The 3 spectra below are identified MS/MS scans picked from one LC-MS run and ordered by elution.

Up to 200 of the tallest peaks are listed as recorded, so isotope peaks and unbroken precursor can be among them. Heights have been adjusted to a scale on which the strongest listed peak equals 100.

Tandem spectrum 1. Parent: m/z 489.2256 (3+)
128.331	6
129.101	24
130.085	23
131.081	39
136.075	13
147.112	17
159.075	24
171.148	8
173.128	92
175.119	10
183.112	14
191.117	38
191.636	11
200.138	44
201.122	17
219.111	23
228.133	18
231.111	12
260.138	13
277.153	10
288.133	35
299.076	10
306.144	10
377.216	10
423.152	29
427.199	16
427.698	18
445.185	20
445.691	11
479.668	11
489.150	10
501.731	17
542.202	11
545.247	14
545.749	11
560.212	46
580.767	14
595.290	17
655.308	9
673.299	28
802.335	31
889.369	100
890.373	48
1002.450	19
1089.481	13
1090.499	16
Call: GTFASLSELHC[+58.0055]DK - 90%
Precursor neutral mass: 1464.655 Da
Matched peaks: y7 889.369; internal SL-CO 173.128; y7 isotope 890.373; y4 560.212; a2 131.081; internal FA-CO 191.117; b3-H2O 288.133; y6 802.335; y3 423.152; y5 673.299; b2 159.075; y1-H2O 129.101; y1-NH3 130.085; internal FA 219.111; y7^2+ 445.185; y8 1002.450; internal SL 201.122; y1 147.112; y8^2+ 501.731; y9^2+ 545.247; y10^2+ 580.767; internal SL-H2O 183.112; y9 1089.481; y7^2+ isotope 445.691; y9^2+ isotope 545.749; y4-H2O 542.202; b3 306.144

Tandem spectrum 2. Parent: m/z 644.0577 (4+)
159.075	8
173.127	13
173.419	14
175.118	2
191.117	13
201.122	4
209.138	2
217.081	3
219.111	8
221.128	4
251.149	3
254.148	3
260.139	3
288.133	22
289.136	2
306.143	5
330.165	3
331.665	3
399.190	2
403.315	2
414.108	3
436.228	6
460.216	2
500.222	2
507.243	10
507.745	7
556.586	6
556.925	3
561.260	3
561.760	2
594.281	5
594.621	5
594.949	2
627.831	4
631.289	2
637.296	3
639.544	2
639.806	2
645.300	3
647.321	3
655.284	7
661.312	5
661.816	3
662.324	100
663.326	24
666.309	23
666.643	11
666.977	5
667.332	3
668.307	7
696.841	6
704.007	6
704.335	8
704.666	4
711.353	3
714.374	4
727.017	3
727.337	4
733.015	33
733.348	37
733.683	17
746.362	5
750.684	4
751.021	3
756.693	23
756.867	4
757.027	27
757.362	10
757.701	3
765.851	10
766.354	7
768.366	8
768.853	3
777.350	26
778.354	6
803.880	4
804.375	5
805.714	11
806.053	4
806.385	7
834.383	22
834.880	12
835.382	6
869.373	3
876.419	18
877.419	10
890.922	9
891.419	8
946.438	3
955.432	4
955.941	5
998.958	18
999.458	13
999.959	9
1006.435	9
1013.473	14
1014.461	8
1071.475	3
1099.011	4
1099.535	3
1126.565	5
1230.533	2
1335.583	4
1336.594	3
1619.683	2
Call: GTFASLSELHC[+58.0055]DKLHVDPENFR - 90%
Precursor neutral mass: 2572.202 Da
Matched peaks: y5 662.324; y18^3+ isotope 733.348; y18^3+ 733.015; y19^3+ isotope 757.027; y6 777.350; y5 isotope 663.326; y16^3+ 666.309; y19^3+ 756.693; y13^2+ 834.383; b3-H2O 288.133; y7 876.419; y16^2+ 998.958; y18^3+ 2nd isotope 733.683; y8 1013.473; y16^2+ isotope 999.458; internal FA-CO 191.117; internal SL-CO 173.127; y13^2+ isotope 834.880; y16^3+ isotope 666.643; y20^3+ 805.714; y19^3+ 2nd isotope 757.362; y12^2+ 765.851; y8^2+ 507.243; y7 isotope 877.419; y16^2+ 2nd isotope 999.959; y14^2+ 890.922; b2 159.075; y17^3+ isotope 704.335; internal FA 219.111; y14^2+ isotope 891.419; y8^2+ isotope 507.745; y12^2+ isotope 766.354; y20^3+ 2nd isotope 806.385; y3 436.228; y13^3+ 556.586; y6 isotope 778.354; y17^3+ 704.007; y13^2+ 2nd isotope 835.382; b3 306.143; y9 1126.565; y14^3+ 594.281; y14^3+ isotope 594.621; y15^2+ isotope 955.941; y16^3+ 2nd isotope 666.977; y10^2+ 627.831; y18^2+ 1099.011; y20^3+ isotope 806.053; internal SL 201.122; y15^2+ 955.432; y17^3+ 2nd isotope 704.666; y19^3+ 3rd isotope 757.701; y15-H2O^2+ 946.438; internal SE 217.081; y15^3+ 637.296; y5^2+ 331.665; internal LSE 330.165; y13^3+ isotope 556.925; internal LH 251.149; internal HC[+58.0055]D 414.108; y1 175.118; b3-H2O isotope 289.136; precursor-NH3^4+ 639.806

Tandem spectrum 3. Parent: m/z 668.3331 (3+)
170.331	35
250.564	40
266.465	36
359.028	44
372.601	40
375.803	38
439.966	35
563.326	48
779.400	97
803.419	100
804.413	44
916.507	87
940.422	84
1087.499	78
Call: RPPSAFFLFC[+58.0055]SEYRPK - 90%
From protein: High mobility group protein B1 (Hmgb1, P63158) | Residues: 97-112 | Precursor neutral mass: 2001.977 Da
Matched peaks: b7 803.419; y6 779.400; b8 916.507; y7 940.422; y8 1087.499; y4 563.326

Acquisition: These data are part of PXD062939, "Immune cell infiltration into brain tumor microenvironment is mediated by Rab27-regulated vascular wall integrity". Material from Mus musculus was analysed. Conditions of this sample: genotype: Rab27a/b double heterozygous; time: 3 months of age. The digestion used trypsin. Measured on Orbitrap Fusion.